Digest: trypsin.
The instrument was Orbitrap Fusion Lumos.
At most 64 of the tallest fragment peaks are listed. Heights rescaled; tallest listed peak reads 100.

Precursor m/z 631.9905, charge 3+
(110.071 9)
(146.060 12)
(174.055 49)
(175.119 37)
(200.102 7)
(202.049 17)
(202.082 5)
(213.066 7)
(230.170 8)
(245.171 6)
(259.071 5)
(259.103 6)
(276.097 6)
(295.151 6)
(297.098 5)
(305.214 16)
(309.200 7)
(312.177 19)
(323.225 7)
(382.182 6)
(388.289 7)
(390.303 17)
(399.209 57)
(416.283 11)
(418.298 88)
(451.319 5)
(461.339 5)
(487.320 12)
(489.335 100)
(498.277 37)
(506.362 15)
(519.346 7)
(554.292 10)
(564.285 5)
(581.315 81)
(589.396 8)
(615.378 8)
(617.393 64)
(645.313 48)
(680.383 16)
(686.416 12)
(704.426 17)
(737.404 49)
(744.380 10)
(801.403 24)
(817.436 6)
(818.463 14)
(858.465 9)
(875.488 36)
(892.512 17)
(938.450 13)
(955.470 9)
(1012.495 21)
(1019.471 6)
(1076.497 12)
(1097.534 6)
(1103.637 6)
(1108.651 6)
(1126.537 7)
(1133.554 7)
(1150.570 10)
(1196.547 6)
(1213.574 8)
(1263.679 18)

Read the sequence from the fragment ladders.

The precursor ion at m/z 631.9905 carries charge 3+, so its neutral mass is 1892.950 Da.

y ions in order from the C-terminus, measured from water plus a proton (19.018):
y1 175.119: +156.101 = R
y2 312.177: +137.058 = H
y3 399.209: +87.032 = S
y4 498.277: +99.068 = V
y5 645.313: +147.036 = M(+15.99)
y6 744.380: +99.067 = V
y7 801.403: +57.023 = G
y(n) 1019.471: +218.068 = possibly A + M(+15.99), or M + S (order not shown)
y(n) 1076.497: +57.026 = G
Intact peptide (MH+) less the final y ion: 817.46 = a stretch of undetermined residues

b-ion ladder, read starting at the N-terminus, from a single proton (1.007):
b1 418.298: +417.291 = L/I with the terminal +304.21
b2 489.335: +71.037 = A
b3 617.393: +128.058 = Q
b4 704.426: +87.033 = S
b5 818.463: +114.037 = N
b6 875.488: +57.025 = G
b8 1150.570: +275.082 = possibly M(+15.99) + Q (order not shown)

From these steps alone: (+304.21)-LAQSNG[gap 218.068]GVM(+15.99)VSHR. Each L may be isoleucine.

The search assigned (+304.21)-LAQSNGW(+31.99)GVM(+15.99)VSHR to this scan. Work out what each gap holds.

Gap 218.068 -> W(+31.99) (218.069)
Its calculated mass is 1892.949 Da, and the precursor gives 1892.950.

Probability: 0.90
Peak identities: 489.34 (b2), 418.30 (b1), 581.32 (y5-CH4SO), 617.39 (b3), 399.21 (y3), 737.40 (y7-CH4SO), 645.31 (y5), 498.28 (y4), 175.12 (y1), 875.49 (b6), 801.40 (y7), 1012.50 (y9-CH4SO), 312.18 (y2), 390.30 (a1), 704.43 (b4), 680.38 (y6-CH4SO), 305.21 (cleaved tag), 818.46 (b5), 1076.50 (y9), 686.42 (b4-H2O), 744.38 (y6), 1150.57 (b8), 955.47 (y8-CH4SO), 110.07 (imm H), 858.47 (b6-NH3), 1213.57 (y11-CH4SO), 589.40 (a3), 1126.54 (y10-CH4SO), 1133.55 (b8-NH3), 200.10 (int AQ), 1019.47 (y8), 259.10 (int SNG), 382.18 (y3-NH3), 295.15 (y2-NH3), 276.10 (int GW(+31.99)), 202.08 (int SN), 461.34 (a2)